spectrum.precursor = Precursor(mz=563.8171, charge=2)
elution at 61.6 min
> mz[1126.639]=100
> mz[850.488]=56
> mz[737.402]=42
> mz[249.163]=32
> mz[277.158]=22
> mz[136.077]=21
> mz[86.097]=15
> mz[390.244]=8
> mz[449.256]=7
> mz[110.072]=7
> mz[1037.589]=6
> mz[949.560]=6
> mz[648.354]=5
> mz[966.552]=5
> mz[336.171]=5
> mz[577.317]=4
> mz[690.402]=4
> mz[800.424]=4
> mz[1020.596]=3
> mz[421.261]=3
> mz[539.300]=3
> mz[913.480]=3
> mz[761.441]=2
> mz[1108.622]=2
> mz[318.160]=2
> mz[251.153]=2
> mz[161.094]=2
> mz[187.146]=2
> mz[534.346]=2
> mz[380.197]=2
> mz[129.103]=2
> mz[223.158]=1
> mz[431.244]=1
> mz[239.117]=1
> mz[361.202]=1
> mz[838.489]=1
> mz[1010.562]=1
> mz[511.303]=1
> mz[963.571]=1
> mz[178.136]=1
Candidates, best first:
- YILPTHIQAA | 99%
Formula: C53H83N13O14
Backbone bonds with an ion: 7 of 9
Residues the ladder does not order: P4-T5, H6-I7
Peak assignments: [(1126.639, "prec"), (850.488, "y8"), (737.402, "y7"), (249.163, "a2"), (277.158, "b2"), (136.077, "immonium Y"), (86.097, "immonium L/I"), (390.244, "b3"), (449.256, "internal LPTH"), (110.072, "immonium H"), (1037.589, "b9"), (648.354, "internal PTHIQA"), (966.552, "b8"), (336.171, "internal PTH"), (577.317, "internal PTHIQ"), (539.300, "y5"), (318.160, "internal PTH-18"), (251.153, "internal HI"), (161.094, "y2"), (223.158, "internal HI-28"), (239.117, "internal TH"), (838.489, "b7"), (963.571, "y9")]

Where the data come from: This one is from Homo sapiens. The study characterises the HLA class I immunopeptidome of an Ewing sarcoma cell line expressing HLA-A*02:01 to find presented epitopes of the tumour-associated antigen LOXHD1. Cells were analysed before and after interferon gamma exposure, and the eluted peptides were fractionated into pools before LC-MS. Experimental condition: run type: fraction series; strain: SK-N-MC expressing HLA-A*02:01; material: cells; health: Ewing sarcoma; treatment: untreated; extract: HLA class I peptides (bb7.2 immunoprecipitation); fraction: 10. Enzyme field: none; sample not digested. The instrument in this experiment was Orbitrap Fusion.